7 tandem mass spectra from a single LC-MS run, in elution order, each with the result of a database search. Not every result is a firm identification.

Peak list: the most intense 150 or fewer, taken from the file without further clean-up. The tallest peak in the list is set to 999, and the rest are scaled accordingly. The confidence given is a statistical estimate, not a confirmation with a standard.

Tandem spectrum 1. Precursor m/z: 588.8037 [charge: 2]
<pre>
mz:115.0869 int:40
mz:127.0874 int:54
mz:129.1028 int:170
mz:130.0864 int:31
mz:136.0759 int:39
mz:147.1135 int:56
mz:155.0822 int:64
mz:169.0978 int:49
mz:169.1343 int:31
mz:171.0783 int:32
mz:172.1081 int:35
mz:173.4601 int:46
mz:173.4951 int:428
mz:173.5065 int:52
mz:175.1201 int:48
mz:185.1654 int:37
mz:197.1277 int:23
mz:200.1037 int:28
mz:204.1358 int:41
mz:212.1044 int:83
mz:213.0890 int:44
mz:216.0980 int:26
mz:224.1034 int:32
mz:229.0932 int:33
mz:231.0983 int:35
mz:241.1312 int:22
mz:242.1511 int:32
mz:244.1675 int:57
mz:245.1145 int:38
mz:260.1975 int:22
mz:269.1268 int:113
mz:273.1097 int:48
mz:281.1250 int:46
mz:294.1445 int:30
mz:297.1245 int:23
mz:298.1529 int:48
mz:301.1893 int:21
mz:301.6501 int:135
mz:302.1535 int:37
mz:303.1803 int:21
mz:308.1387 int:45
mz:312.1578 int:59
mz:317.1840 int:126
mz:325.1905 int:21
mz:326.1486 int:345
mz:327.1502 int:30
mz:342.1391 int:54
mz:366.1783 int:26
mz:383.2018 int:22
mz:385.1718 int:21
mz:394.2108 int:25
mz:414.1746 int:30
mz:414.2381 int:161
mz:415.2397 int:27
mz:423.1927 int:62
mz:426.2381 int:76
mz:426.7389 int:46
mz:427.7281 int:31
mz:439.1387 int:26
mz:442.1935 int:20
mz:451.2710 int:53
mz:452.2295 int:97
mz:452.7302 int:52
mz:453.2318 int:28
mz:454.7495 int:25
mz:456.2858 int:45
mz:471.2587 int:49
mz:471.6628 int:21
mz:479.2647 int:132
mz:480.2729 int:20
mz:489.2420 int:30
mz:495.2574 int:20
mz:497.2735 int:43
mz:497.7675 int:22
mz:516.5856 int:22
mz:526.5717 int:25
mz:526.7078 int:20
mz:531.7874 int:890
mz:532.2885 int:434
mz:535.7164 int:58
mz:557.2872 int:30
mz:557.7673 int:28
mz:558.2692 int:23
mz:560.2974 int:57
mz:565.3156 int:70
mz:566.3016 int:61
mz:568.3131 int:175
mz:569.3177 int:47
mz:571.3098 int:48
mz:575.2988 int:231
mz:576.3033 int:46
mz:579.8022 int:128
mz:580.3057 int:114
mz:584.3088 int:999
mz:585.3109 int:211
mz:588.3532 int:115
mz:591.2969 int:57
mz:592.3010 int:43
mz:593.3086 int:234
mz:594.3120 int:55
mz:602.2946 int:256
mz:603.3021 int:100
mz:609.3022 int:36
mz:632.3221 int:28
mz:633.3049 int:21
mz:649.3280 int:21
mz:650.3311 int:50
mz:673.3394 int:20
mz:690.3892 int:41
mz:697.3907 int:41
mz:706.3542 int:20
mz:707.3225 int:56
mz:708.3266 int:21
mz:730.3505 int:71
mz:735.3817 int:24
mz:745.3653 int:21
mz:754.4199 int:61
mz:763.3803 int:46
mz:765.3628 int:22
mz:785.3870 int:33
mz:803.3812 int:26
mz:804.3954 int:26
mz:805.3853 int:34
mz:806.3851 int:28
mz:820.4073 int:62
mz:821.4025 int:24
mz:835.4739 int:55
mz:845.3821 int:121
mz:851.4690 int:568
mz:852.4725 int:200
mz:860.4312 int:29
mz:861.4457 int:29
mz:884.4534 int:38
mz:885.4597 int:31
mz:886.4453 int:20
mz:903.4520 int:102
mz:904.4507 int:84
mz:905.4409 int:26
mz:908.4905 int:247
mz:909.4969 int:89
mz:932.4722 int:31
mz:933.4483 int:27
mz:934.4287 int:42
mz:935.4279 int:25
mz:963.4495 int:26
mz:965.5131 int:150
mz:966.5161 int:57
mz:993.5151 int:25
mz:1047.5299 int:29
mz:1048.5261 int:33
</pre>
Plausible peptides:
* GGPGGPGLP[+15.9949]GPP[+15.9949]GK | 0.75
* something else | 0.25
Neutral mass: 1175.593 Da
Labelled peaks: 147.1135 y1; 204.1358 y2; 317.1840 y3; 414.2381 y4; 471.2587 y5; 584.3088 y6; 697.3907 y7; 754.4199 y8; 851.4690 y9; 426.2381 y9^2; 908.4905 y10; 454.7495 y10^2; 965.5131 y11; 531.7874 y12^2; 560.2974 y13^2; 212.1044 b3; 269.1268 b4; 326.1486 b5; 593.3086 b8; 706.3542 b9; 763.3803 b10; 860.4312 b11; 129.1028 y1-H2O; 130.0864 y1-NH3; 308.1387 b5-H2O; 575.2988 b8-H2O; 745.3653 b10-H2O; 241.1312 a4; 298.1529 a5; 565.3156 a8; 735.3817 a10; 579.8022 p-H2O^2; 127.0874 GP-CO internal; 155.0822 GP internal; 171.0783 P[+15.9949]G internal; 325.1905 GPGL internal; 366.1783 PGGPG internal; 479.2647 PGGPGL internal; 327.1502 b5 13C; 415.2397 y4 13C; 426.7389 y9^2 13C; 480.2729 PGGPGL internal 13C; 532.2885 y12^2 13C; 576.3033 b8-H2O 13C; 580.3057 p-H2O^2 13C; 585.3109 y6 13C; 594.3120 b8 13C; 852.4725 y9 13C; 909.4969 y10 13C; 966.5161 y11 13C

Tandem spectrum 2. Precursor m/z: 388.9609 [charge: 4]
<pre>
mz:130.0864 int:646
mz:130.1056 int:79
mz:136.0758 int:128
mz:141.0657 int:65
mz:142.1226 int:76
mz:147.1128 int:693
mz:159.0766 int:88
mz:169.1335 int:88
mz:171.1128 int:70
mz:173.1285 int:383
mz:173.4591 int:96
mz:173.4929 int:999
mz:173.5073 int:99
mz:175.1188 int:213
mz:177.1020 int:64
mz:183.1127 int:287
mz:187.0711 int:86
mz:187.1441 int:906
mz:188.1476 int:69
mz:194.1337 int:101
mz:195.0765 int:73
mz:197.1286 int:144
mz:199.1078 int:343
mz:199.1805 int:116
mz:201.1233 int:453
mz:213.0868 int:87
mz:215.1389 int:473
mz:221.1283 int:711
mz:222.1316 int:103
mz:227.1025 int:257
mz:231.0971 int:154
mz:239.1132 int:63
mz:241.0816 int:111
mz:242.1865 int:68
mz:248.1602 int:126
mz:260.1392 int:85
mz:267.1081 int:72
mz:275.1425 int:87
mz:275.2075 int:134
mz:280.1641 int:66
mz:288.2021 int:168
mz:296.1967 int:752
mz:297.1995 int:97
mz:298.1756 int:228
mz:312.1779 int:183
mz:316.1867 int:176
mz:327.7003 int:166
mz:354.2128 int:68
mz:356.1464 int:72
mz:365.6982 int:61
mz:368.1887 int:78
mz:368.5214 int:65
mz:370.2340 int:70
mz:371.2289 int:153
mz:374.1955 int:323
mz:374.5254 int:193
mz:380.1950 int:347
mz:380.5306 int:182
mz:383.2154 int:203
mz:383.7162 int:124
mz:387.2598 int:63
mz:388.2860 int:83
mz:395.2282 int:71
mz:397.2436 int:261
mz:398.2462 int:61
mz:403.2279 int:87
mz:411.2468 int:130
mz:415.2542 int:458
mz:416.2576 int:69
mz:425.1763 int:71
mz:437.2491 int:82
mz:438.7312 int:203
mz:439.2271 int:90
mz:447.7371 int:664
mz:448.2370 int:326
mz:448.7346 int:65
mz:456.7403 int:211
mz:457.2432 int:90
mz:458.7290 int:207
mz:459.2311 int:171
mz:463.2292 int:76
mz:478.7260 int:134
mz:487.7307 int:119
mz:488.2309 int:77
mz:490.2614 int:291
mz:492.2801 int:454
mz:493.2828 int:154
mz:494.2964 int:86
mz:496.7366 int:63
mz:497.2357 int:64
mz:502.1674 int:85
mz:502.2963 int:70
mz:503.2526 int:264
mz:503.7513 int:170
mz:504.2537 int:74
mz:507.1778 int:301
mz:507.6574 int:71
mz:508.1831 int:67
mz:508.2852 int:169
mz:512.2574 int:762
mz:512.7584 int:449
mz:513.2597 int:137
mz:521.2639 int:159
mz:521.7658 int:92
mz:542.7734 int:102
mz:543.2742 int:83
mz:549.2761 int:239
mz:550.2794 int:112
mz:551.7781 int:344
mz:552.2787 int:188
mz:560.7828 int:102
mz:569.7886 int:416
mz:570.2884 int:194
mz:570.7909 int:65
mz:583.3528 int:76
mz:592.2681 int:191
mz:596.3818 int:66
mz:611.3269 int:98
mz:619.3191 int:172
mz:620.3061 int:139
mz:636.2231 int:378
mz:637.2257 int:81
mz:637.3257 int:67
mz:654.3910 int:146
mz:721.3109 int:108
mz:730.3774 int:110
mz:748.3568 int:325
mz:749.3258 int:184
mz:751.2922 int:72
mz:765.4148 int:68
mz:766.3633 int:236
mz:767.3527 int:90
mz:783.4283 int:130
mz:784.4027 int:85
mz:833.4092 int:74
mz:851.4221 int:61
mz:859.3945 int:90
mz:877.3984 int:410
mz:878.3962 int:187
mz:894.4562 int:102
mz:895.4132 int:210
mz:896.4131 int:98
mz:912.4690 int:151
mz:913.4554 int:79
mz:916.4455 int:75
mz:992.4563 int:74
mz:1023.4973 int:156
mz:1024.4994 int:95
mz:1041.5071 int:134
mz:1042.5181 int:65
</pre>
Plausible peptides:
* VTLTPEEEAHLK[+58.0055]K | 0.50
* something else | 0.50
Neutral mass: 1551.814 Da
Labelled peaks: 147.1128 y1; 583.3528 y4; 654.3910 y5; 327.7003 y5^2; 783.4283 y6; 912.4690 y7; 456.7403 y7^2; 1041.5071 y8; 521.2639 y8^2; 569.7886 y9^2; 380.1950 y9^3; 620.3061 y10^2; 201.1233 b2; 415.2542 b4; 130.0864 y1-NH3; 316.1867 y2-NH3; 215.1389 y3-NH3^2; 765.4148 y6-H2O; 383.2154 y6-H2O^2; 894.4562 y7-H2O; 447.7371 y7-H2O^2; 1023.4973 y8-H2O; 512.2574 y8-H2O^2; 560.7828 y9-H2O^2; 183.1127 b2-H2O; 296.1967 b3-H2O; 397.2436 b4-H2O; 494.2964 b5-H2O; 173.1285 a2; 387.2598 a4; 356.1464 PEE internal; 437.2491 HLK[+58.0055] internal; 508.2852 AHLK[+58.0055] internal; 297.1995 b3-H2O 13C; 380.5306 y9^3 13C; 383.7162 y6-H2O^2 13C; 398.2462 b4-H2O 13C; 416.2576 b4 13C; 448.2370 y7-H2O^2 13C; 448.7346 y7-H2O^2 13C2; 457.2432 y7^2 13C; 512.7584 y8-H2O^2 13C; 513.2597 y8-H2O^2 13C2; 521.7658 y8^2 13C; 570.2884 y9^2 13C; 570.7909 y9^2 13C2; 1024.4994 y8-H2O 13C; 1042.5181 y8 13C

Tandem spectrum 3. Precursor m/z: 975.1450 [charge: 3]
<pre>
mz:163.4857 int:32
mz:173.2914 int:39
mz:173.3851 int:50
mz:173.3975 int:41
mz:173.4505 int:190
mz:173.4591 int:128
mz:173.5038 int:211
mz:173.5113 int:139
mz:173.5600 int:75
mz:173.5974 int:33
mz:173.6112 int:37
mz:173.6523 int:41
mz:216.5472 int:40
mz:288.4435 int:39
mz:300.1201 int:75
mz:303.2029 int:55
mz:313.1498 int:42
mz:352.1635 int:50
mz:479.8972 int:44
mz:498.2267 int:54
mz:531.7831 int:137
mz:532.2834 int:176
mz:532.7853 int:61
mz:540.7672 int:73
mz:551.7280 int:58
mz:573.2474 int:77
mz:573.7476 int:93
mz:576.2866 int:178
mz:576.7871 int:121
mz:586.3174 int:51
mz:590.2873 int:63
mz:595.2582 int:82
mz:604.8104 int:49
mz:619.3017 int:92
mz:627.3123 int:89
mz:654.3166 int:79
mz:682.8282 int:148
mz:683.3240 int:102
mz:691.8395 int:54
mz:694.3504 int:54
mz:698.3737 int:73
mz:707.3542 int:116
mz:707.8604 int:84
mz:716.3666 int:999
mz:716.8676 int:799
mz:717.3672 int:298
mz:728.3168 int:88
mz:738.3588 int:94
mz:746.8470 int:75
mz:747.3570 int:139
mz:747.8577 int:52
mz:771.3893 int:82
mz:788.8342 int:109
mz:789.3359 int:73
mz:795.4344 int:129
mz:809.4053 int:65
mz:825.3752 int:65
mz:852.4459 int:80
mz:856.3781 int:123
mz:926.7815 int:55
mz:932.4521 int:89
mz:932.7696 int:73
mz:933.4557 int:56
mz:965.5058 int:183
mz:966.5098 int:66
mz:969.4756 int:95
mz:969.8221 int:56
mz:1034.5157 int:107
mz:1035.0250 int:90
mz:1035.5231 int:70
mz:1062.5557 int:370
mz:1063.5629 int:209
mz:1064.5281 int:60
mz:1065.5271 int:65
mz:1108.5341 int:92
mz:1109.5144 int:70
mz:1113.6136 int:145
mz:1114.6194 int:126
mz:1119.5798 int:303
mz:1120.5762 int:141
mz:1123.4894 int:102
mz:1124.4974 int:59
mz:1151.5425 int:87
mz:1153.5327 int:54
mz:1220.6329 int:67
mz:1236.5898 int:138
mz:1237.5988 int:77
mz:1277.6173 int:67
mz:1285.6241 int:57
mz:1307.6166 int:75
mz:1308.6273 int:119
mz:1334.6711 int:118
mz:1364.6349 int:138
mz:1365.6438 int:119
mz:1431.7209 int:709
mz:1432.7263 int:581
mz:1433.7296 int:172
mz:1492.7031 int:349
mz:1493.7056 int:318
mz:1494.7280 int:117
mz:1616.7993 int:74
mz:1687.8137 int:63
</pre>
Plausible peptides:
* GAP[+15.9949]GEKGEGGPP[+15.9949]GIAGQPGGTGPP[+15.9949]GPP[+15.9949]GPQGVK | 0.35
* something else | 0.65
Neutral mass: 2922.413 Da
Labelled peaks: 303.2029 y3; 698.3737 y7; 795.4344 y8; 852.4459 y9; 965.5058 y10; 1062.5557 y11; 531.7831 y11^2; 1119.5798 y12; 1220.6329 y13; 1334.6711 y15; 1431.7209 y16; 716.3666 y16^2; 1616.7993 y18; 1687.8137 y19; 1034.5157 y23^2; 932.4521 y31^3; 856.3781 b10; 1123.4894 b13; 1236.5898 b14; 1307.6166 b15; 654.3166 b15^2; 1364.6349 b16; 682.8282 b16^2; 1492.7031 b17; 746.8470 b17^2; 707.3542 y16-H2O^2; 771.3893 y17-H2O^2; 969.4756 p-NH3^3; 300.1201 P[+15.9949]GE internal; 313.1498 PGGT internal; 532.2834 y11^2 13C; 532.7853 y11^2 13C2; 683.3240 b16^2 13C; 707.8604 y16-H2O^2 13C; 716.8676 y16^2 13C; 717.3672 y16^2 13C2; 966.5098 y10 13C; 1035.0250 y23^2 13C; 1035.5231 y23^2 13C2; 1063.5629 y11 13C; 1120.5762 y12 13C; 1124.4974 b13 13C; 1237.5988 b14 13C; 1308.6273 b15 13C; 1365.6438 b16 13C; 1432.7263 y16 13C; 1433.7296 y16 13C2; 1493.7056 b17 13C

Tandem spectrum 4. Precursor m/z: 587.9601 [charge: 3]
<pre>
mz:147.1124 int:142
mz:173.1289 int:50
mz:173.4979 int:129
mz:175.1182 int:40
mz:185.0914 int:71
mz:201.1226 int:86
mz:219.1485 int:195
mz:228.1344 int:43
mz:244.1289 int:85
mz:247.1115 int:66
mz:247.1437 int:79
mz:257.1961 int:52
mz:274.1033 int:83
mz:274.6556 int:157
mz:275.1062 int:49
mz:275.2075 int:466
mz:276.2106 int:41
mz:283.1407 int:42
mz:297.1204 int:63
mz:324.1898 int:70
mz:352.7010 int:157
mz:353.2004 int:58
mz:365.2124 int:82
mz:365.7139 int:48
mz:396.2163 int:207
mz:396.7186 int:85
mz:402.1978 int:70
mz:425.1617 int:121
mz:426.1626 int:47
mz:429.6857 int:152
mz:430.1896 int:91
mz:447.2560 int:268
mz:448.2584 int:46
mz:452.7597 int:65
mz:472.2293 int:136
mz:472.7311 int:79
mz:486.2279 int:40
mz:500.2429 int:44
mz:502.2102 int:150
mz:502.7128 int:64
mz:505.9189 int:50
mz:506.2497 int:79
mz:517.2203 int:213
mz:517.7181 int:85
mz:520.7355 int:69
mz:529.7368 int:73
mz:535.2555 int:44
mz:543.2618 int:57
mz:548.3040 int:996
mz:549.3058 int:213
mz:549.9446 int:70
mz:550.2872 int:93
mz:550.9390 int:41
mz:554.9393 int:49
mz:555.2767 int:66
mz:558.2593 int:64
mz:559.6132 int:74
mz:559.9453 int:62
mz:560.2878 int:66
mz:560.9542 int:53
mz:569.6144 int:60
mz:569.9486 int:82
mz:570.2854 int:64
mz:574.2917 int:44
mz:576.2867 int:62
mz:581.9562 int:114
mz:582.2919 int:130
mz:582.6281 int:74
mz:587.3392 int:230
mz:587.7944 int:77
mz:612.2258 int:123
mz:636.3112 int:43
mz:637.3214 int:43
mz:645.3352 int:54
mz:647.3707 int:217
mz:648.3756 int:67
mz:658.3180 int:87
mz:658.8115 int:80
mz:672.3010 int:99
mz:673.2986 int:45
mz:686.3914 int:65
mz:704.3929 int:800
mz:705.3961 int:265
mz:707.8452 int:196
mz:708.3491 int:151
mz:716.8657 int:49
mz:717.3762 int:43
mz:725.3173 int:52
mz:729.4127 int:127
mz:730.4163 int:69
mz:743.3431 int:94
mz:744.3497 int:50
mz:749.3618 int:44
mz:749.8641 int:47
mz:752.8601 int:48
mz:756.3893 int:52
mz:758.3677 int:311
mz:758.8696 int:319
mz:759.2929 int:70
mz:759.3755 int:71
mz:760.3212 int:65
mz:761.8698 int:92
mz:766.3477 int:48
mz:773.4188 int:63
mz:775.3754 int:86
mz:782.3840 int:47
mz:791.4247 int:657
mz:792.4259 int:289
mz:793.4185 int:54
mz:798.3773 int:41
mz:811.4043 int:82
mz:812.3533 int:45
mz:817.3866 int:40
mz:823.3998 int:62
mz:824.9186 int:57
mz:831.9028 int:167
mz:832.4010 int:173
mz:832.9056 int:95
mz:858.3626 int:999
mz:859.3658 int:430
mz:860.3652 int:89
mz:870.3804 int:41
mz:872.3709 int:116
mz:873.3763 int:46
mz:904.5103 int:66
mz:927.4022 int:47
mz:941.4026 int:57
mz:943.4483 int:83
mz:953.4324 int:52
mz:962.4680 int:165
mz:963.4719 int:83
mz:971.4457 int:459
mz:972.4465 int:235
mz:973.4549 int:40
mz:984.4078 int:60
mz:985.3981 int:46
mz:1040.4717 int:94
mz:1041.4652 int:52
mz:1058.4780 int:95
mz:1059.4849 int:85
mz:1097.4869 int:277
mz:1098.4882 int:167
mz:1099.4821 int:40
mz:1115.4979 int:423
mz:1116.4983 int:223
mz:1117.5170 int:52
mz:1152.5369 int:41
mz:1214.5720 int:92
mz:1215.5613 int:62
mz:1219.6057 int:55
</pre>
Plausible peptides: unknown
Neutral mass: 1760.858 Da

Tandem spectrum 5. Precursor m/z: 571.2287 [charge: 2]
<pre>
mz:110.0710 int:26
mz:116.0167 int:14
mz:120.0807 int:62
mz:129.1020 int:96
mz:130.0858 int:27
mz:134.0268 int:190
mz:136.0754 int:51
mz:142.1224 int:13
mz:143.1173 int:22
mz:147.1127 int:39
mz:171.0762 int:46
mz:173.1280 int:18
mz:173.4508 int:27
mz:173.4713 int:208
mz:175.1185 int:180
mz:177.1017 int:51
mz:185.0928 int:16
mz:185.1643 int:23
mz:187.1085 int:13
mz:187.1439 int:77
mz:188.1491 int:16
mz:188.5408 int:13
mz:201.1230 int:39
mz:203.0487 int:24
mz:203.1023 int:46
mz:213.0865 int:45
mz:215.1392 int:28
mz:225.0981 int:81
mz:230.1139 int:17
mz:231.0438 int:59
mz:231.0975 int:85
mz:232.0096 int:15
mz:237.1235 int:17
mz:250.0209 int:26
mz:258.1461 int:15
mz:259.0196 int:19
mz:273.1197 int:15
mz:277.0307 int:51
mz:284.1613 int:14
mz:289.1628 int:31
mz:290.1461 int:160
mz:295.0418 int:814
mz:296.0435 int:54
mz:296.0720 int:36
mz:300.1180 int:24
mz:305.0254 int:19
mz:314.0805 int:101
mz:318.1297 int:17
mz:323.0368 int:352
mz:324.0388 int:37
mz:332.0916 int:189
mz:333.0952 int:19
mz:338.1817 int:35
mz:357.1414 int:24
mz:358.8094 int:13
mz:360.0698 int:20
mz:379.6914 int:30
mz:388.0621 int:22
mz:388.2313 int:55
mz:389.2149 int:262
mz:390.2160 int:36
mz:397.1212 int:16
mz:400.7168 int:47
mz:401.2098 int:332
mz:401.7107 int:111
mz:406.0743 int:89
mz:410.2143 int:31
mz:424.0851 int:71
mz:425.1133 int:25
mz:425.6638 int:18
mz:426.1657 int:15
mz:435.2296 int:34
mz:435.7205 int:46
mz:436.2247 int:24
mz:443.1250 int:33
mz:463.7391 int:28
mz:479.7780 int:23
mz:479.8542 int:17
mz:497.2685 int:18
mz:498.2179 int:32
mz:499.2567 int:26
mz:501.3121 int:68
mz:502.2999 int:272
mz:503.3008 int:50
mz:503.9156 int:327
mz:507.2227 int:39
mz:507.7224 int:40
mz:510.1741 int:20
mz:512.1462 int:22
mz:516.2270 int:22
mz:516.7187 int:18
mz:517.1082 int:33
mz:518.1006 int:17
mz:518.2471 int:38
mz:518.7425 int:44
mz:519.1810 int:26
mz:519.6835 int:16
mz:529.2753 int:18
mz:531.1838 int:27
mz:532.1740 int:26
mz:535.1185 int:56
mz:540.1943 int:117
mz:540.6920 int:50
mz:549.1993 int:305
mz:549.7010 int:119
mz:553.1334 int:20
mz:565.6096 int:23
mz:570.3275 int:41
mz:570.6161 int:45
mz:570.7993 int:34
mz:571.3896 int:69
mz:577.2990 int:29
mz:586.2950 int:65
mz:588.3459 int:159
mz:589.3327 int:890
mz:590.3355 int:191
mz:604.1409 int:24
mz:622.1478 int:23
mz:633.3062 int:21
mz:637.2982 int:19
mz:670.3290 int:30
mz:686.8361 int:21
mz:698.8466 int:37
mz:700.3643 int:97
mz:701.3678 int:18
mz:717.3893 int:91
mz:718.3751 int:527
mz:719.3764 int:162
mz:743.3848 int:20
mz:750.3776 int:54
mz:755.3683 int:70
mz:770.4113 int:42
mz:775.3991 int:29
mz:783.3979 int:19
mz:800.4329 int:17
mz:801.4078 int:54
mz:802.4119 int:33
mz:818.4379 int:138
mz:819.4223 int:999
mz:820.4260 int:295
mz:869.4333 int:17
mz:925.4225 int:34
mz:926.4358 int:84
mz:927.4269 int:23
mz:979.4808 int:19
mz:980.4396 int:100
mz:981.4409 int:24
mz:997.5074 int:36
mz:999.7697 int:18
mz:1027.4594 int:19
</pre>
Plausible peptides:
* C[+58.0055]C[+58.0055]TESLVN[+0.9840]R | 0.99
Intensity explained: 58%
Neutral mass: 1140.443 Da
Labelled peaks: 175.1185 y1; 290.1461 y2; 389.2149 y3; 502.2999 y4; 589.3327 y5; 718.3751 y6; 819.4223 y7; 410.2143 y7^2; 980.4396 y8; 323.0368 b2; 424.0851 b3; 553.1334 b4; 273.1197 y2-NH3; 700.3643 y6-H2O; 801.4078 y7-H2O; 401.2098 y7-H2O^2; 305.0254 b2-H2O; 406.0743 b3-H2O; 535.1185 b4-H2O; 622.1478 b5-H2O; 134.0268 a1; 295.0418 a2; 173.1280 SL-CO internal; 201.1230 SL internal; 203.1023 TE-CO internal; 213.0865 TE-H2O internal; 231.0975 TE internal; 300.1180 TES-H2O internal; 318.1297 TES internal; 296.0435 a2 13C; 324.0388 b2 13C; 390.2160 y3 13C; 401.7107 y7-H2O^2 13C; 503.3008 y4 13C; 590.3355 y5 13C; 701.3678 y6-H2O 13C; 719.3764 y6 13C; 802.4119 y7-H2O 13C; 820.4260 y7 13C; 981.4409 y8 13C

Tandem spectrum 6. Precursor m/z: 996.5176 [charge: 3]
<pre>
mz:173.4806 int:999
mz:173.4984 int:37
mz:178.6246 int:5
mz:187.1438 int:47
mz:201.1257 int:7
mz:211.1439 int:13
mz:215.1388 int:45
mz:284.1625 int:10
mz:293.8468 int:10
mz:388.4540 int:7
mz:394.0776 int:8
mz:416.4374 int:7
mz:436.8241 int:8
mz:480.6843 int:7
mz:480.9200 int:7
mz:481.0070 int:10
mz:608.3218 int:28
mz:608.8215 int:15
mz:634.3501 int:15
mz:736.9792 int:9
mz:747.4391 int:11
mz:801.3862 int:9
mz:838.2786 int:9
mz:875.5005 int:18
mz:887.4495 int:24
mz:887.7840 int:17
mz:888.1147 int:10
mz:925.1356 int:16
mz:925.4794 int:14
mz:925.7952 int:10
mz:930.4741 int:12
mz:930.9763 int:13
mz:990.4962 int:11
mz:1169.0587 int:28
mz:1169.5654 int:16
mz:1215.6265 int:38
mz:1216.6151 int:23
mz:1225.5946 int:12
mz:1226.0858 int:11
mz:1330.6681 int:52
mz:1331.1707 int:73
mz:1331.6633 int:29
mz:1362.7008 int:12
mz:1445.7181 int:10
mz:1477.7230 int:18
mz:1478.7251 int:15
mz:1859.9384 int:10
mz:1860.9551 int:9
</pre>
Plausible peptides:
* TIIPLISQC[+58.0055]TPK[+58.0055]VDFPQDQLSTLTGR | 0.40
* something else | 0.60
Neutral mass: 2986.531 Da
Labelled peaks: 634.3501 y6; 747.4391 y7; 875.5005 y8; 1215.6265 y11; 608.3218 y11^2; 1362.7008 y12; 1477.7230 y13; 1859.9384 y16; 930.4741 y16^2; 1169.0587 y20^2; 1225.5946 y21^2; 1330.6681 y23^2; 887.4495 y23^3; 925.1356 y24^3; 215.1388 b2; 1216.6151 y21-H2O^2; 187.1438 a2; 990.4962 p-H2O^3; 608.8215 y11^2 13C; 887.7840 y23^3 13C; 888.1147 y23^3 13C2; 930.9763 y16^2 13C; 1169.5654 y20^2 13C; 1226.0858 y21^2 13C; 1331.1707 y23^2 13C; 1331.6633 y23^2 13C2; 1478.7251 y13 13C; 1860.9551 y16 13C

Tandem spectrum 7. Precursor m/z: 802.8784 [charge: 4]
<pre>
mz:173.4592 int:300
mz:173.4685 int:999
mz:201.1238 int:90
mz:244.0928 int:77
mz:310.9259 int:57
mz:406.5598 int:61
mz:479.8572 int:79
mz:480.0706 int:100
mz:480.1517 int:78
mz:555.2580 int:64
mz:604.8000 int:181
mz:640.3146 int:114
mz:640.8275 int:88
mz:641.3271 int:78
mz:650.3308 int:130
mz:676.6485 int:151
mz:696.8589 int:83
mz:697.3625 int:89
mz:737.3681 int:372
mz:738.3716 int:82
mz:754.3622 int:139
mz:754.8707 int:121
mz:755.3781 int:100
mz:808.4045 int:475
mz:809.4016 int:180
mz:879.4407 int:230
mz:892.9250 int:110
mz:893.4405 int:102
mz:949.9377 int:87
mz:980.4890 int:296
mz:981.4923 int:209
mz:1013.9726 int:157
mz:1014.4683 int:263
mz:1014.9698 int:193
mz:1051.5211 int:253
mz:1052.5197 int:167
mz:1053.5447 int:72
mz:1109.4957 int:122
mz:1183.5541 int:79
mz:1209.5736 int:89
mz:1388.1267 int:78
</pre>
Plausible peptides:
* DIK[+58.0055]EKLC[+58.0055]YVALDFENEMATAASSSSLEK | 0.20
* DIKEK[+58.0055]LC[+58.0055]YVALDFENEMATAASSSSLEK | 0.20
* something else | 0.60
The peaks do not settle the modification site.
Neutral mass: 3207.484 Da
Labelled peaks (top candidate): 650.3308 y6; 737.3681 y7; 808.4045 y8; 879.4407 y9; 980.4890 y10; 1051.5211 y11; 1109.4957 b8; 555.2580 b8^2; 604.8000 b9^2; 640.3146 b10^2; 696.8589 b11^2; 754.3622 b12^2; 1013.9726 b16^2; 201.1238 a2; 244.0928 EN internal; 697.3625 b11^2 13C; 738.3716 y7 13C; 754.8707 b12^2 13C; 755.3781 b12^2 13C2; 809.4016 y8 13C; 981.4923 y10 13C; 1014.4683 b16^2 13C; 1014.9698 b16^2 13C2; 1052.5197 y11 13C

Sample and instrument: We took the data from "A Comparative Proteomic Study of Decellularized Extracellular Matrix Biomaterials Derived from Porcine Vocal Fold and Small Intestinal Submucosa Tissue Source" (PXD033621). Biological source: Sus scrofa. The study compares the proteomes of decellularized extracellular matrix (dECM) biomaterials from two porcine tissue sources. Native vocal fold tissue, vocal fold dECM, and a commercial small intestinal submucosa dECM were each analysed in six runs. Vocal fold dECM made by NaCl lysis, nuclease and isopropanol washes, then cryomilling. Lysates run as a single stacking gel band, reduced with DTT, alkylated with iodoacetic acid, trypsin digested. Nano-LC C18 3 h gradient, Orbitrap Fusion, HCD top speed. The sample: material: vocal fold; treatment: native (not decellularized). For digestion, trypsin was used. The instrument used was Orbitrap Fusion.